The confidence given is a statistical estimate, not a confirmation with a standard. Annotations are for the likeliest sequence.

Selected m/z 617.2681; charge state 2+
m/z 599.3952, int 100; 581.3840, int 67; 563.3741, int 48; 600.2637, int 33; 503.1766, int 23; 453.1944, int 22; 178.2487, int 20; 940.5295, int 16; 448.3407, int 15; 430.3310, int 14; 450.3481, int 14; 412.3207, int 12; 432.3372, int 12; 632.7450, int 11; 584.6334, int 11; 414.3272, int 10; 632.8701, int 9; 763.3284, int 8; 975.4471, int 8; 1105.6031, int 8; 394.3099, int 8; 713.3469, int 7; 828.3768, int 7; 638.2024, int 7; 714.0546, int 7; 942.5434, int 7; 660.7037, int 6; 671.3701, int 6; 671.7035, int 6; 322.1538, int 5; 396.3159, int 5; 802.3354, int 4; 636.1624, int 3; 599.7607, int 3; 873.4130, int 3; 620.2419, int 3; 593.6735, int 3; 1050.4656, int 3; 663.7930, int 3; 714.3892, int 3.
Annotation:
322.1538,y2 +RM[Oxidation]
453.1944,y3 +M
600.2637,y4 +F
713.3469,y5 +L
828.3768,y6 +D
975.4471,y7 +F
503.1766,b4-H2O
763.3284,b6-H2O
1050.4656,b8-H2O
Candidate: EEFDLFMRM[Oxidation] (confidence 98%)
Modified residues: oxidation on M9
Formula: C54H80N12O17S2
Calculated monoisotopic mass: 1232.5206 Da
Residues the ladder does not order: R8-M9

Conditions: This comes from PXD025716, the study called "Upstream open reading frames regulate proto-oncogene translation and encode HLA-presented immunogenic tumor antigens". Sampled organism(s): Homo sapiens. The sample: material: CD34-enriched hematopoietic progenitor cells from mobilized blood; clinical group: benign (no hematological malignancy); extract: HLA class I peptides (W6/32 immunoaffinity); method: nano-LC-MS/MS, Orbitrap Fusion Lumos, CID, positive. The analysis was done without digesting the sample with a protease. Fragmentation mode: CID.